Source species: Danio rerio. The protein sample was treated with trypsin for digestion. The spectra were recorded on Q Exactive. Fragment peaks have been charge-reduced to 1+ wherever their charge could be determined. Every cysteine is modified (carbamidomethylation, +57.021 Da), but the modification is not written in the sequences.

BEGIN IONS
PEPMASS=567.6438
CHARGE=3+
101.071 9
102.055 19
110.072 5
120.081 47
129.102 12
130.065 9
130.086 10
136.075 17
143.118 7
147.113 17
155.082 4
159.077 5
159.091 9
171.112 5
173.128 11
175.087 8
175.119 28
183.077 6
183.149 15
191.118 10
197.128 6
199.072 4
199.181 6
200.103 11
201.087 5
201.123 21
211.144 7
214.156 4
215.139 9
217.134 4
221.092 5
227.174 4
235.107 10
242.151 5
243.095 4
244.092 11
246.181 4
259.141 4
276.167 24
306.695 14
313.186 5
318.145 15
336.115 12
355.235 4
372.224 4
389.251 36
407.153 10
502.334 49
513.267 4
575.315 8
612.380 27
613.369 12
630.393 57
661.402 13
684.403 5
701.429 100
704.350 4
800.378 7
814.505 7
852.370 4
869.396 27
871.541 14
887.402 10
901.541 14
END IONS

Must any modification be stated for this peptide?
No modifications to list.

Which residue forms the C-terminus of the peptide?
Arginine (R).

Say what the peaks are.
175.119: y1 | 276.167: y2 | 389.251: y3 | 502.334: y4 | 630.393: y5 | 701.429: y6 | 901.541: y8 | 513.267: b5 | 800.378: b8 | 887.402: b9 | 259.141: y2-NH3 | 372.224: y3-NH3 | 612.380: y5-H2O | 613.369: y5-NH3 | 306.695: y5-H2O++ | 684.403: y6-NH3 | 869.396: b9-H2O | 129.102: a2 | 143.118: internal-GI-CO | 159.077: internal-SA | 171.112: internal-GI | 173.128: internal-SI-CO | 183.077: internal-AE-H2O | 197.128: internal-LT-H2O | 199.181: internal-LL-CO | 200.103: internal-AQ | 201.087: internal-AE | 201.123: internal-SI | 214.156: internal-QL-CO | 215.139: internal-LT | 227.174: internal-LL | 242.151: internal-QL | 244.092: internal-NE | 313.186: internal-IAQ | 355.235: internal-QLL | 101.071: imm. Q | 102.055: imm. E

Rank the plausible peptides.
VGINESAESIAQLLTR
Confidence: 0.99

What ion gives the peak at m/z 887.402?
What appears at m/z 887.402 is b9, namely the first 9 residues (VGINESAES), charge 1+.

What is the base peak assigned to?
For m/z 701.429, the assignment is y6: the last 6 residues (AQLLTR), charge 1+.

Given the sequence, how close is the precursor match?
Calculation gives m/z 567.6441, hence an error of -0.5 ppm.